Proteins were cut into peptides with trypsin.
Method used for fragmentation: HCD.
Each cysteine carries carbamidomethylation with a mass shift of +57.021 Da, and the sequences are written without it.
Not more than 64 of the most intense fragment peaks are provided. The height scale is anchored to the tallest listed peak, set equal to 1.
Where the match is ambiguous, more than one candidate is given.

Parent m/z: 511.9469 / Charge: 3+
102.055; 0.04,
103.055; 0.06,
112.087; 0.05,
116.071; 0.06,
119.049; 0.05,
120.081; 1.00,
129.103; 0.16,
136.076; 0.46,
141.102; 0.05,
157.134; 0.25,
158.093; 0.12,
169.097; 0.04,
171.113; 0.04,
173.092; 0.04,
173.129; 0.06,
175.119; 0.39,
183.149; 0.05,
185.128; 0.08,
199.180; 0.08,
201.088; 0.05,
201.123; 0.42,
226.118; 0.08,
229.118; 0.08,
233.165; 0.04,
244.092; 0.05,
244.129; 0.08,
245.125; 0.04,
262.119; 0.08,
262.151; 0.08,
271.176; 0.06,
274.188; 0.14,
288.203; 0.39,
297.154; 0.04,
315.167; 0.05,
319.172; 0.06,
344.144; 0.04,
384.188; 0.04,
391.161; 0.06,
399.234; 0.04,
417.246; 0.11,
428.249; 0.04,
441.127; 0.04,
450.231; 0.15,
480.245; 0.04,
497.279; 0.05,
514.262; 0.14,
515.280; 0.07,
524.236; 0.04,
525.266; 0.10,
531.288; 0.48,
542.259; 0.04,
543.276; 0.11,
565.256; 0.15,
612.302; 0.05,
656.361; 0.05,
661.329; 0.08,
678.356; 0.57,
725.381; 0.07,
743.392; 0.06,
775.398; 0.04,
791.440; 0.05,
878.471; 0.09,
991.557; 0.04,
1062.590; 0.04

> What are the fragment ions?
175.119 y1 +R
288.203 y2 +L
417.246 y3 +E
531.288 y4 +N
678.356 y5 +F
791.440 y6 +I
878.471 y7 +S
991.557 y8 +L
1062.590 y9 +A
229.118 b2 +DI
344.144 b3 +D
543.276 b5 +KA
656.361 b6 +L
743.392 b7 +S
158.093 y1-NH3
271.176 y2-NH3
399.234 y3-H2O
514.262 y4-NH3
661.329 y5-NH3
525.266 b5-H2O
725.381 b7-H2O
201.123 a2
515.280 a5
157.134 int(AL-CO)
185.128 int(AL)
244.092 int(NE)
244.129 int(DK)
262.119 int(FN)
315.167 int(DKA)
391.161 int(FNE)
428.249 int(IDKA)
102.055 immonium E
112.087 immonium R-NH3
120.081 immonium F

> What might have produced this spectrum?
DIDKALSIFNELR (99%)

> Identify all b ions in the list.
b2, b3, b5, b6 and b7.

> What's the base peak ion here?
The annotation at m/z 120.081 is immonium F, which stands for the immonium ion of phenylalanine.

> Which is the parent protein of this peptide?
Cell division cycle protein 23 homolog (CDC23, Q9UJX2), residues 278 to 290.

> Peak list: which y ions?
y1, y2, y3, y4, y5, y6, y7, y8 and y9.